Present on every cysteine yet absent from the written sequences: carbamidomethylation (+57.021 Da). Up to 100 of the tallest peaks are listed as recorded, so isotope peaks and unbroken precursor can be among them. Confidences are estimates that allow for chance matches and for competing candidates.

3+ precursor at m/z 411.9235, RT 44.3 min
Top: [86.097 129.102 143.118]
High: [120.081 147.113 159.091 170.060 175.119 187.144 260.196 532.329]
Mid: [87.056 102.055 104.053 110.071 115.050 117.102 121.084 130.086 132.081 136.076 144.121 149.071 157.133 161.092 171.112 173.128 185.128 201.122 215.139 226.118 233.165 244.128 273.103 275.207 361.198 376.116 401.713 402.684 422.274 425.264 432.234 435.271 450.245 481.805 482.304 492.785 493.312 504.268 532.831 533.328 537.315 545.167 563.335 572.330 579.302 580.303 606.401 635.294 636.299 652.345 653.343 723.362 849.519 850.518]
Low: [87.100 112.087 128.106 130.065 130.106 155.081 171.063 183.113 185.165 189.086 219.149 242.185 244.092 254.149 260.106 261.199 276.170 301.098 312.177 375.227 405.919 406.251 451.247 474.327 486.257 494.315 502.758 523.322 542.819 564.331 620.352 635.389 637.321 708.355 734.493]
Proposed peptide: GLTLDKLAFKK
P(correct): 99%
Other contenders: none in contention
PTMs: none; Monoisotopic mass: 1232.7493 Da; Share of listed intensity explained: 56%; Cleavages seen: 9 of 10; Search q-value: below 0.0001; Protein: DNA replication licensing factor MCM2 (A0A7M7LQN2); Species: Nasonia vitripennis; Neutral mass: 1232.749 Da; Order not shown by the fragments: G1-L2
Peak assignments:
147.113  y1
275.207  y2
422.274  y3
493.312  y4
606.401  y5
734.493  y6
849.519  y7
425.264  y7++
481.805  y8++
532.329  y9++
171.112  b2
129.102  y1-H2O
130.086  y1-NH3
523.322  y9-H2O++
254.149  b3-H2O
143.118  a2
405.919  p-H2O+++
157.133  internal-LA-CO
185.128  internal-LA
187.144  internal-LT-CO
215.139  internal-LT
242.185  internal-KL
244.128  internal-DK
276.170  internal-FK
86.097  imm. L/I
120.081  imm. F
87.100  imm. L/I isotope
121.084  imm. F isotope
130.106  y1-H2O isotope
144.121  a2 isotope
406.251  p-H2O+++ isotope
482.304  y8++ isotope
494.315  y4 isotope
532.831  y9++ isotope
850.518  y7 isotope

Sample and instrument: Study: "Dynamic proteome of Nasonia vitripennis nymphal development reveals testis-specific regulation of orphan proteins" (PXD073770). Sample source (organism): Nasonia vitripennis. Enzyme used for proteolysis: trypsin. The mass spectrometer was Q Exactive HF.